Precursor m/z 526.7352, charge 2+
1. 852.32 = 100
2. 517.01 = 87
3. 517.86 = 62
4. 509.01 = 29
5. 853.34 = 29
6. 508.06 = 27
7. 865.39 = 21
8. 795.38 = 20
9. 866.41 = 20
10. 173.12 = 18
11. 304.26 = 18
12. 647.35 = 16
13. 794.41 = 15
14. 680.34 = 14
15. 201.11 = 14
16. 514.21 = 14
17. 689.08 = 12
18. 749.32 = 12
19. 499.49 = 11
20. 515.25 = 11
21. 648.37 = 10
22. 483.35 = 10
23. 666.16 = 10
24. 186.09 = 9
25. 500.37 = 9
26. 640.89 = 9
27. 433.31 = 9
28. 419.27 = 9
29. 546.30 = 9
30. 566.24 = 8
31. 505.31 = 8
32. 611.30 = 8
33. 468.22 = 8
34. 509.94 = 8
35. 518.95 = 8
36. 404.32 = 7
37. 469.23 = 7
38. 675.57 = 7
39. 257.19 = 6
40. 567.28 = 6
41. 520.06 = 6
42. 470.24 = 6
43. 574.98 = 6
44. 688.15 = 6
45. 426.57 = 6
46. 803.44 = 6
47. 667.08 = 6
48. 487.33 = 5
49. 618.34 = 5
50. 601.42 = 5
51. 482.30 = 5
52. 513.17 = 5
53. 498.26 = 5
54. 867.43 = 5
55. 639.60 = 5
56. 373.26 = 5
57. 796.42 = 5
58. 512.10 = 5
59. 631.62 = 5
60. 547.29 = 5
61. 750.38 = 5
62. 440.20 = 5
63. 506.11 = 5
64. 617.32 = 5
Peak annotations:
  304.26 y2
  419.27 y3
  566.24 y4
  680.34 y5
  795.38 y6
  852.32 y7
  483.35 y8²⁺
  201.11 b2
  373.26 b4
  487.33 b5
  749.32 b7
  617.32 b6-NH3
  173.12 a2
  750.38 b7 iso1
  796.42 y6 iso1
  853.34 y7 iso1
What it could be:
#1 SLGDNFDER (high)
PTMs: none | Molecular formula: C43H65N13O18 | Precursor error: -1.1 ppm | Bond coverage: 7 of 8 | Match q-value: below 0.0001 | Neutral mass: 1051.456 Da | Stretches of unproven order: E8-R9

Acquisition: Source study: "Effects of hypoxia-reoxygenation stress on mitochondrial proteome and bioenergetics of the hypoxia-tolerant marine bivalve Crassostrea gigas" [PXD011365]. The sample was taken from Magallana gigas. Sample conditions: material: gill mitochondria; extract: phosphoprotein-enriched mitochondrial proteins. Proteins were subjected to digestion with trypsin. Fragment masses are of low resolution, good to about 0.5 m/z.